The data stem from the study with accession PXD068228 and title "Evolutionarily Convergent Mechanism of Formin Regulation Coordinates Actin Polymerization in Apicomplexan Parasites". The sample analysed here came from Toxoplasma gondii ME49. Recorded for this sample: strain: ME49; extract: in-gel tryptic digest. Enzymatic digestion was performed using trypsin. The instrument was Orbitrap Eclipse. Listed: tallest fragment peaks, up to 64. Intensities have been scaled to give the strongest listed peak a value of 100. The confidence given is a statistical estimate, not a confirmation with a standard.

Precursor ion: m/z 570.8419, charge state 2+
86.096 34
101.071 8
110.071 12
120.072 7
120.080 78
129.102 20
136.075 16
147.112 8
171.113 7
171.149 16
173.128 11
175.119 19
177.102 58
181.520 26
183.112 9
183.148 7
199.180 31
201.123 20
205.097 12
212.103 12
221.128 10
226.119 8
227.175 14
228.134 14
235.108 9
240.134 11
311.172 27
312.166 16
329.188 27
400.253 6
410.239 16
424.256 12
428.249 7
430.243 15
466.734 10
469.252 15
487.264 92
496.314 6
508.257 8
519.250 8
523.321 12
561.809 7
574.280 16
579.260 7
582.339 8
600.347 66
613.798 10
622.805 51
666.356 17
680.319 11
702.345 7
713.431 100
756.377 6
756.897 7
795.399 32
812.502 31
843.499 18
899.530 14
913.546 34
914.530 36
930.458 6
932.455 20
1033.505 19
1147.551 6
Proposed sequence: AGVTVLLGTPGR (prob. 99%)
PTMs: none | Theoretical neutral mass: 1139.6663 Da | Precursor mass error: +2.6 ppm | Bond coverage: 7 of 11 | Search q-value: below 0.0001 | Protein: ATP-dependent RNA helicase (TGME49_251480, S8EW15) | Position in protein: 333-344 | Taxon: Toxoplasma gondii | Neutral mass: 1139.669 Da | Order not shown by the fragments: A1-V3, T9-G11
Assignments:
86.096 34 immonium L/I
101.071 8 a2
110.071 12 ?
120.072 7 ?
120.080 78 ?
129.102 20 ?
136.075 16 ?
147.112 8 ?
171.113 7 LG internal
171.149 16 ?
173.128 11 VT-28 internal
175.119 19 y1
177.102 58 ?
181.520 26 ?
183.112 9 VT-18 internal
183.148 7 ?
199.180 31 LL-28 internal
201.123 20 VT internal
205.097 12 ?
212.103 12 ?
221.128 10 ?
226.119 8 ?
227.175 14 LL internal
228.134 14 b3
235.108 9 ?
240.134 11 ?
311.172 27 b4-18
312.166 16 y3-17
329.188 27 b4
400.253 6 a5
410.239 16 b5-18
424.256 12 ?
428.249 7 b5
430.243 15 y4
466.734 10 ?
469.252 15 y5-18
487.264 92 y5
496.314 6 ?
508.257 8 ?
519.250 8 ?
523.321 12 b6-18
561.809 7 ?
574.280 16 ?
579.260 7 ?
582.339 8 y6-18
600.347 66 y6
613.798 10 ?
622.805 51 ?
666.356 17 ?
680.319 11 ?
702.345 7 ?
713.431 100 y7
756.377 6 ?
756.897 7 ?
795.399 32 ?
812.502 31 ?
843.499 18 ?
899.530 14 ?
913.546 34 y9
914.530 36 ?
930.458 6 ?
932.455 20 ?
1033.505 19 ?
1147.551 6 ?